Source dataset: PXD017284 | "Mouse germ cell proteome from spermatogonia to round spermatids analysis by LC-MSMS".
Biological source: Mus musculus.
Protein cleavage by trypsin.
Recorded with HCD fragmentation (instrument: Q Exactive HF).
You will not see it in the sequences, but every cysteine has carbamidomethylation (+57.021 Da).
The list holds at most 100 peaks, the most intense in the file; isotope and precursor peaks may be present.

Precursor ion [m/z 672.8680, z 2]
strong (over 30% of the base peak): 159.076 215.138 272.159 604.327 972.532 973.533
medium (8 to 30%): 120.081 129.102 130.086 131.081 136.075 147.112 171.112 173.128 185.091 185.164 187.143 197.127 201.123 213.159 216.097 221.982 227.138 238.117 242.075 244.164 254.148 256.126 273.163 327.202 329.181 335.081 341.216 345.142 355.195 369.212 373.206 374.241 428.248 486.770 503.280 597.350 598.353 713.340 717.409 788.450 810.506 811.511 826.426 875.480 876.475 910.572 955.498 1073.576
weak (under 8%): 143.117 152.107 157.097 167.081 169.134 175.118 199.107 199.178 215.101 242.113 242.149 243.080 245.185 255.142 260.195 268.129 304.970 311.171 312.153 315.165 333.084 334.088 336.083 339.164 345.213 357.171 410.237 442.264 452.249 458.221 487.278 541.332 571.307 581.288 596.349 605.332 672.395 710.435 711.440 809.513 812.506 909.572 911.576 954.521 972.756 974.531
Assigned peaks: 147.112 (y1 +K) | 260.195 (y2 +L) | 374.241 (y3 +N) | 503.280 (y4 +E) | 604.327 (y5 +T) | 717.409 (y6 +I) | 788.450 (y7 +A) | 875.480 (y8 +S) | 972.532 (y9 +P) | 486.770 (y9²⁺) | 1073.576 (y10 +T) | 159.076 (b2 +TG) | 272.159 (b3 +L) | 373.206 (b4 +T) | 129.102 (y1-H2O) | 130.086 (y1-NH3) | 954.521 (y9-H2O) | 955.498 (y9-NH3) | 254.148 (b3-H2O) | 355.195 (b4-H2O) | 452.249 (b5-H2O) | 131.081 (a2) | 244.164 (a3) | 345.213 (a4) | 143.117 (int GL-CO) | 157.097 (int PS-CO) | 167.081 (int PS-H2O) | 171.112 (int GL) | 185.091 (int PS) | 187.143 (int LT-CO) | 197.127 (int LT-H2O) | 199.107 (int TP) | 215.138 (int LT) | 345.142 (int TEN) | 369.212 (int GLTP) | 458.221 (int ITEN) | 273.163 (b3+i) | 605.332 (y5+i) | 876.475 (y8+i) | 973.533 (y9+i) | 974.531 (y9+2i)
Best candidate: TGLTPSAITENLK - 99%
Modified residues: none | Precursor mass error: -6.1 ppm | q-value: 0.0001 | Neutral mass: 1343.721 Da | Order taken from the database: T1-G2